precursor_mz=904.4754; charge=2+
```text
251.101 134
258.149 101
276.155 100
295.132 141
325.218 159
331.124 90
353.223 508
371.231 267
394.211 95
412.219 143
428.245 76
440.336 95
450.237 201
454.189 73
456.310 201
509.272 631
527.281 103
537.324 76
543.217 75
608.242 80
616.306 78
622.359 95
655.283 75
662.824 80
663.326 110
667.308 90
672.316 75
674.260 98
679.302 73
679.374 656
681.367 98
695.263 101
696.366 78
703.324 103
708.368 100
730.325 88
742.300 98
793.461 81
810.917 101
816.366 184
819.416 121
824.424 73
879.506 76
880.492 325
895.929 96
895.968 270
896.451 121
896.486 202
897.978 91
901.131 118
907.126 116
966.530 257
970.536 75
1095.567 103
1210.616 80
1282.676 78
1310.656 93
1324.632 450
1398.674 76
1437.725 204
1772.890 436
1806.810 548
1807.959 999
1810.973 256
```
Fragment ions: 509.272: y4 | 622.359: y5 +L | 679.374: y6 +G | 879.506: y8 +SL | 966.530: y9 +S | 1095.567: y10 +Q[+0.9840] | 1210.616: y11 +D | 1324.632: y12 +N | 662.824: y12(2+) | 1437.725: y13 +L | 819.416: y15(2+) +SI | 258.149: b3 +GIS | 371.231: b4 +I | 810.917: y15-NH3(2+) | 353.223: b4-H2O | 696.366: b7-NH3 | 824.424: b8-H2O | 1282.676: b13-NH3 | 895.968: prec-NH3(2+) | 1807.959: prec | 663.326: y12(2+) isotope
Shortlist:
  GISILNDQ[+0.9840]SSLGLAQYK, probability 0.98
Mass error: -0.1 ppm
Share of listed intensity explained: 48%
Bond coverage: 11 of 16
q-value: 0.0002
Stretches of unproven order: G1-I2, S10-L11, A14-K17

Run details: Species of origin: Flavobacterium johnsoniae. Conditions of this sample: medium: CYE medium. Protease: trypsin. Instrument used: timsTOF Pro.